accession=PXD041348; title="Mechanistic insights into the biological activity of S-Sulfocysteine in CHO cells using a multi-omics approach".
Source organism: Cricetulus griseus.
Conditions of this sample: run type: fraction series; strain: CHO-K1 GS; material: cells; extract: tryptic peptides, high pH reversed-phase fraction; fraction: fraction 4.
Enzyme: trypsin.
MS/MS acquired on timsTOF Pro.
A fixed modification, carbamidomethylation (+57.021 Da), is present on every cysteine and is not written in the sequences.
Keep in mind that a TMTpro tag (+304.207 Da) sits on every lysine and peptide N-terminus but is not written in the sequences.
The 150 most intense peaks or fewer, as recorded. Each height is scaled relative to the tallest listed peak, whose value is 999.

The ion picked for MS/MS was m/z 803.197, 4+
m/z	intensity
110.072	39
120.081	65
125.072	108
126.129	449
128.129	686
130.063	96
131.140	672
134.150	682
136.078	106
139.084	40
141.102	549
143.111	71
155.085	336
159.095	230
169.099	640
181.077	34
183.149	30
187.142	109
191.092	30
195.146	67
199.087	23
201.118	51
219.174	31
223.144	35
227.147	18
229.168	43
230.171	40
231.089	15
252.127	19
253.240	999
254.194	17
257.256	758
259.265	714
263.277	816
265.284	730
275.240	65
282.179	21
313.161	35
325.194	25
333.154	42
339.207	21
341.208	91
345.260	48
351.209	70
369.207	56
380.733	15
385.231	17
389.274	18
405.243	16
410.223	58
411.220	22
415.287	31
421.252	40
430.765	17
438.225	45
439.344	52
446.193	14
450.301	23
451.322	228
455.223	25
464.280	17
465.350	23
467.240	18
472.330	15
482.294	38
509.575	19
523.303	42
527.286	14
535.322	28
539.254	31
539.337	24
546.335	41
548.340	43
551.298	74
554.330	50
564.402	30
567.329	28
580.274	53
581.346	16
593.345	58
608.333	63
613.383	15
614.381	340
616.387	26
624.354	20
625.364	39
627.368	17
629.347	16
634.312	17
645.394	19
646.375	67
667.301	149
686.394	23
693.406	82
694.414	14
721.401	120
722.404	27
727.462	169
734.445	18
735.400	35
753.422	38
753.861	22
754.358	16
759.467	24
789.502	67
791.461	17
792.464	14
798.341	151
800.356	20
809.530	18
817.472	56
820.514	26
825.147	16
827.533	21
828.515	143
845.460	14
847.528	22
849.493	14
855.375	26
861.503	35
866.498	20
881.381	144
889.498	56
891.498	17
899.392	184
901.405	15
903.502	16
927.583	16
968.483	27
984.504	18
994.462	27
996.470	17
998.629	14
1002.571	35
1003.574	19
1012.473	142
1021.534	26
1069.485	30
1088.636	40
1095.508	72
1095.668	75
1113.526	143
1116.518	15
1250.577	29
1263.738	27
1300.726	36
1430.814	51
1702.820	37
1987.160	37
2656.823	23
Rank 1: CDSMTLTPGPWLGLPAIPAVTLYK
Confidence in the match: 0.90
Molecular formula: C136[13C]14H239N29[15N]4O39S2
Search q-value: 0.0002
Observed mass: 3208.759 Da
Peaks accounted for:
451.32 y1
614.38 y2
727.46 y3
828.52 y4
927.58 y5
998.63 y6
1095.67 y7
548.34 y7++
580.27 b2
667.30 b3
798.34 b4
899.39 b5
1012.47 b6
1113.53 b7
539.34 y7-H2O++
1263.74 y21-NH3++
881.38 b5-H2O
994.46 b6-H2O
1095.51 b7-H2O
1702.82 b13-H2O
282.18 int LPA
482.29 int PAVTL
551.30 int PGPWL
567.33 int PWLGL
136.08 Y immonium
126.13 reporter ion
128.13 reporter ion
131.14 reporter ion
134.15 reporter ion